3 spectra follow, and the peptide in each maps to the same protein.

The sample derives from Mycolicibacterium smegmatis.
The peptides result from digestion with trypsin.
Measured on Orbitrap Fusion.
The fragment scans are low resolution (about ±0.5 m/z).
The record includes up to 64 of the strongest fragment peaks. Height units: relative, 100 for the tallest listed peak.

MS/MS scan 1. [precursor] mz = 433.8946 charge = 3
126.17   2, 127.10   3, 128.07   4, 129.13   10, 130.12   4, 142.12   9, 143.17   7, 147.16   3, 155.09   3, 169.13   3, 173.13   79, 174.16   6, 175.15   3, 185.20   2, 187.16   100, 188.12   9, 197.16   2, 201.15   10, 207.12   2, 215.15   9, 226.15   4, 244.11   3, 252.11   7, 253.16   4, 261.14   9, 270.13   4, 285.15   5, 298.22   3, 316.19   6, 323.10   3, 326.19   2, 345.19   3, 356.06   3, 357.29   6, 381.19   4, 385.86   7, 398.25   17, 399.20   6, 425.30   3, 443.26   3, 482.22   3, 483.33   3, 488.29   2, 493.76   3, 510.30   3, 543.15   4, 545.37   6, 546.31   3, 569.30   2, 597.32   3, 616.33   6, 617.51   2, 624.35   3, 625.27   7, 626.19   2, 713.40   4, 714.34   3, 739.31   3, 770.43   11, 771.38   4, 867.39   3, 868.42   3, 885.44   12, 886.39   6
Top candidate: TITVDGPAFHNK
Estimated confidence: 99%
Fragment annotation: y1-H2O (129.13), y1 (147.16), a2 (187.16), b2-H2O (197.16), b2 (215.15), y2-NH3 (244.11), y2 (261.14), b3-H2O (298.22), b3 (316.19), y6^2 (357.29), y3-NH3 (381.19), y7^2 (385.86), y3 (398.25), y3 M+1 (399.20), y4 (545.37), b6-H2O (569.30), y5 (616.33), y5 M+1 (617.51), y6 (713.40), y7 (770.43), y7 M+1 (771.38), y8 (885.44), y8 M+1 (886.39)

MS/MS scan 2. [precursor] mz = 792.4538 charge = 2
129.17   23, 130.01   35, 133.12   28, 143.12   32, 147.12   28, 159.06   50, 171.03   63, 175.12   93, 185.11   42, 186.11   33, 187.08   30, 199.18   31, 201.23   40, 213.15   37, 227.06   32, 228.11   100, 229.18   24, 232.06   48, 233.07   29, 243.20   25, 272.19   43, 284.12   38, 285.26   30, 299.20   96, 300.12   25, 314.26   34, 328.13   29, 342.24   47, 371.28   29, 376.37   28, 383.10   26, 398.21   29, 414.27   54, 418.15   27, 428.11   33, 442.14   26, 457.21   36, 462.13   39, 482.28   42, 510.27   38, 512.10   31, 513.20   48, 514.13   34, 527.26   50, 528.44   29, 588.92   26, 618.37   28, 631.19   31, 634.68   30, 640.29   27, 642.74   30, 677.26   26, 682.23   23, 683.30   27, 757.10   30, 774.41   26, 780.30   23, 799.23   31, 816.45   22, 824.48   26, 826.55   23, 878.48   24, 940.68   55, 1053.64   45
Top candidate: INAVEVLSNLLTGLGA
Estimated confidence: 99%
Fragment annotation: y2-H2O (129.17), y2 (147.12), b2 (228.11), y3-NH3 (243.20), b3 (299.20), b4 (398.21), y5 (418.15), b5-NH3 (510.27), b5 (527.26), b8 (826.55), b9 (940.68), b10 (1053.64)

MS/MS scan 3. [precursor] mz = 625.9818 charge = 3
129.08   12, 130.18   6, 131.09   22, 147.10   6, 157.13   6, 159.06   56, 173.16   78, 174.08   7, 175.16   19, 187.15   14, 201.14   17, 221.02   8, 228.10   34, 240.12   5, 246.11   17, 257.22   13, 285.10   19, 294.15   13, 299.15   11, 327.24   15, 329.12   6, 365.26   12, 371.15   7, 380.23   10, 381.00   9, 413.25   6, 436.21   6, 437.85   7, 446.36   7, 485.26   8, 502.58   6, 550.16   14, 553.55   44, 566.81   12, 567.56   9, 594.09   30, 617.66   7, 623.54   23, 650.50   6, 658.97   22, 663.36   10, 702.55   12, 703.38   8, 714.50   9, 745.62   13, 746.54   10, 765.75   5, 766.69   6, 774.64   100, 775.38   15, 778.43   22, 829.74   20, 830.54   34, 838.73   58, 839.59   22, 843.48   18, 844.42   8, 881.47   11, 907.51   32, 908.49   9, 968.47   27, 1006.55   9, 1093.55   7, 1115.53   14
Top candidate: SLQGSSAIEEDRNKWR
Estimated confidence: 99%
Fragment annotation: y1-H2O (157.13), imm. W (159.06), a2 (173.16), y1 (175.16), b2 (201.14), b3 (329.12), y5^2 (380.23), y7^2 (502.58), y8^2 (566.81), y9^2 (623.54), y10^2 (658.97), y11^2 (702.55), y13^2 (774.64), y14^2 (838.73), y8-NH3 (1115.53)

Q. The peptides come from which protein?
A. Methylmalonyl-CoA mutase small subunit (mutA, A0QX35).

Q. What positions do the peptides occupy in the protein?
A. SLQGSSAIEEDRNKWR (2-17), TITVDGPAFHNK (224-235), INAVEVLSNLLTGLGA (608-623).

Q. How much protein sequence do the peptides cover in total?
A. 44 of 623 residues, which is 7%.